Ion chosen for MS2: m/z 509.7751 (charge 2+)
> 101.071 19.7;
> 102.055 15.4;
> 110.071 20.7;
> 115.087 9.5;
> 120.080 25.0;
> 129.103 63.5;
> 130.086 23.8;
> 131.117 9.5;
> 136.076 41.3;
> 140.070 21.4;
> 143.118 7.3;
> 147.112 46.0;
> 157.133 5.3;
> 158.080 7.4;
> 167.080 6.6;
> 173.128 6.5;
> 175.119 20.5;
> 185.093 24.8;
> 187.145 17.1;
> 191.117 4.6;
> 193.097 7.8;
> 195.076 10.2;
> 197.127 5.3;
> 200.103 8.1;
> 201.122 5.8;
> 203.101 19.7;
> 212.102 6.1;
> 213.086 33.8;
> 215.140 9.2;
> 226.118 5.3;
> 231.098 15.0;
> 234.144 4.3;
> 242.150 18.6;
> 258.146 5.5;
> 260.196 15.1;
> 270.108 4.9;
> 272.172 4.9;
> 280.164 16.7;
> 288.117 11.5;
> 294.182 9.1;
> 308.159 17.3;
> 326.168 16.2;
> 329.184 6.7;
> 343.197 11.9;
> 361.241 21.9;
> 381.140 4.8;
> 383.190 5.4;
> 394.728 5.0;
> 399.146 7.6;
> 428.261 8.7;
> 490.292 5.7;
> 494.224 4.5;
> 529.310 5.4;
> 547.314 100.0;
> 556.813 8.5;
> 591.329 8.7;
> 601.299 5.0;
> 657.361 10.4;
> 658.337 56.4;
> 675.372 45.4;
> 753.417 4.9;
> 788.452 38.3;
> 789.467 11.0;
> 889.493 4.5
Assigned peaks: 147.112 = y1 | 260.196 = y2 | 361.241 = y3 | 490.292 = y4 | 547.314 = y5 | 675.372 = y6 | 788.452 = y7 | 394.728 = y7^2 | 889.493 = y8 | 231.098 = b2 | 129.103 = y1-H2O | 130.086 = y1-NH3 | 657.361 = y6-H2O | 658.337 = y6-NH3 | 329.184 = y6-H2O^2 | 213.086 = b2-H2O | 326.168 = b3-H2O | 102.055 = a1 | 203.101 = a2 | 187.145 = internal TL-CO | 197.127 = internal TL-H2O | 215.140 = internal TL | 242.150 = internal LQ | 270.108 = internal GET-H2O | 288.117 = internal GET | 343.197 = internal TLQ | 101.071 = Q immonium
Proposed peptide: ETLQGETLK, 0.99
Formula: C43H75N11O17
Calculated monoisotopic mass: 1017.5342 Da
Bond coverage: 8 of 8
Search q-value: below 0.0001
Residues the ladder does not order: none

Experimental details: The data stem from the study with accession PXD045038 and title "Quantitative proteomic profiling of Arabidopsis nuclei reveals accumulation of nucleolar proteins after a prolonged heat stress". Derived from Arabidopsis thaliana. Experimental condition: strain: Col-0; material: seedling nuclei; time: 15-day-old seedlings; medium: MS medium with 1% sucrose; extract: nuclear protein extract. Digestion: trypsin. The experiment used Q Exactive Plus as its mass spectrometer.